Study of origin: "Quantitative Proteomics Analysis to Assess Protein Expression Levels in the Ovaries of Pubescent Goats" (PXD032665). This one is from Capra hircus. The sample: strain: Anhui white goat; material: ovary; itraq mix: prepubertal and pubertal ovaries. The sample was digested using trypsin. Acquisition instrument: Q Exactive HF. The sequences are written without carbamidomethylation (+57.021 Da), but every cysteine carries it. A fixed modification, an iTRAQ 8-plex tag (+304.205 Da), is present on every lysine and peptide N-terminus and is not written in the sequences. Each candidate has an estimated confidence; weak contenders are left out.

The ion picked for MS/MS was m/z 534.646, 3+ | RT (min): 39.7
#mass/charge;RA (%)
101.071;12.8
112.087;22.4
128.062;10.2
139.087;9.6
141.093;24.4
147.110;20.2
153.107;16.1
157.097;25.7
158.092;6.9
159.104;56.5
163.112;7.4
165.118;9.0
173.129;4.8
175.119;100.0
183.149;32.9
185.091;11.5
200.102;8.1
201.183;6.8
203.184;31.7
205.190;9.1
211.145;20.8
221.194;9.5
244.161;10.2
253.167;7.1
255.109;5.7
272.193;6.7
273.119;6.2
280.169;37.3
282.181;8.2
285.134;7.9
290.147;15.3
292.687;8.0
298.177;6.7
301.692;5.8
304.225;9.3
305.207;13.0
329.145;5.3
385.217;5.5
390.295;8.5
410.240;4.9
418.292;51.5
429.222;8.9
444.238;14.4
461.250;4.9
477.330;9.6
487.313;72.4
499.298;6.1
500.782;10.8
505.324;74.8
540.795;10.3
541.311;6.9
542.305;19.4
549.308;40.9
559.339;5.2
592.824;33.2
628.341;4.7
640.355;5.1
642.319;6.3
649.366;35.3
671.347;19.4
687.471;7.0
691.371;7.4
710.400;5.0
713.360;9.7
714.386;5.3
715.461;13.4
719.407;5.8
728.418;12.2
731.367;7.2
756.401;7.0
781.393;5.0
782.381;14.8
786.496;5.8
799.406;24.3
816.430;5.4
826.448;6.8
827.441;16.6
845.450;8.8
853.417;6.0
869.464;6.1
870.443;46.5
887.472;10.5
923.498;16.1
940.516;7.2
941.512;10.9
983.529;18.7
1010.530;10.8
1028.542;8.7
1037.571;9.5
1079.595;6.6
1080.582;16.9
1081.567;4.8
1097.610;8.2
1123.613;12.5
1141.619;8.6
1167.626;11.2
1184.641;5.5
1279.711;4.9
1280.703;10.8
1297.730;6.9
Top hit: LSPLAQELRDR - 0.99
Mods: only the fixed ones | Chemical formula: C62[13C]7H120N21[15N]O21 | Theoretical neutral mass: 1600.9204 Da | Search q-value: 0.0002 | Neutral mass: 1600.916 Da
Assigned peaks:
* 101.071 = Imm-Q
* 112.087 = Imm-R-NH3
* 157.097 = internal SP-CO
* 158.092 = y1-NH3+
* 175.119 = y1+
* 183.149 = internal PL-CO
* 185.091 = internal SP
* 200.102 = internal AQ
* 211.145 = internal PL
* 273.119 = y2-NH3+
* 280.169 = y4++
* 282.181 = internal PLA
* 290.147 = y2+
* 298.177 = internal SPL
* 329.145 = internal AQE
* 385.217 = internal LRD
* 410.240 = internal PLAQ
* 418.292 = b1+
* 429.222 = y3-NH3+
* 444.238 = y7++
* 477.330 = a2+
* 487.313 = b2-H2O+
* 500.782 = y8++
* 505.324 = b2+
* 540.795 = y9-NH3++
* 542.305 = y4-NH3+
* 549.308 = y9++
* 559.339 = y4+
* 592.824 = y10++
* 671.347 = y5-NH3+
* 687.471 = a4+
* 715.461 = b4+
* 786.496 = b5+
* 799.406 = y6-NH3+
* 816.430 = y6+
* 869.464 = y7-H2O+
* 870.443 = y7-NH3+
* 887.472 = y7+
* 983.529 = y8-NH3+
* 1079.595 = y9-H2O+
* 1080.582 = y9-NH3+
* 1097.610 = y9+
* 1167.626 = y10-NH3+
* 1184.641 = y10+